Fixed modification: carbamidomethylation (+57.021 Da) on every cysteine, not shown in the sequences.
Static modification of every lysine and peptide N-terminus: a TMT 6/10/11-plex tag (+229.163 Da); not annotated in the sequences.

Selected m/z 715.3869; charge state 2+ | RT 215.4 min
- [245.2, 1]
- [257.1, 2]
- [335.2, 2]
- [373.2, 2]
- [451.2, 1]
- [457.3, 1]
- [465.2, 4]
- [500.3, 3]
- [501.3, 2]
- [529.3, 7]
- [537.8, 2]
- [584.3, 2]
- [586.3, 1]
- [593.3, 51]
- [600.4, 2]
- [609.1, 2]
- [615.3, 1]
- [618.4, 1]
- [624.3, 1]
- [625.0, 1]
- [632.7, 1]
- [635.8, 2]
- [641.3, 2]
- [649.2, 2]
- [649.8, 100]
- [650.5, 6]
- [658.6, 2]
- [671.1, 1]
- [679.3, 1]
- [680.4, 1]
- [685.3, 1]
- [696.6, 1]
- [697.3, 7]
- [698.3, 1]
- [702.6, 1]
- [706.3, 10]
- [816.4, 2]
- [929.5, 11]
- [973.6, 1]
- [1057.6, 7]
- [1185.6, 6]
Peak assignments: y2+ 245.2, y3+ 373.2, y4+ 501.3, prec-H2O++ 706.3, b5+ 816.4, b6+ 929.5, b7+ 1057.6, b8+ 1185.6
Suggested sequence: QVEDDIQQLL, probability 90%
Elemental formula: C59[13C]4H105N14[15N]O22; Mass error: -4.9 ppm; Share of listed intensity explained: 16%; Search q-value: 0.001; Organism: Rattus norvegicus; Precursor neutral mass: 1428.759 Da

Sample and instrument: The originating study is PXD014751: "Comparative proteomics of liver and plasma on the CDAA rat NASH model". Source organism: Rattus norvegicus. Experimental condition: strain: Han Wistar (RjHan:WI); time: 12 weeks on diet; diet: CDAA and CSAA animals mixed in one TMT plex. Digested with trypsin. Instrument = Orbitrap Fusion Lumos; fragmentation = CID. Low-resolution MS/MS; allow 0.5 m/z on fragment masses.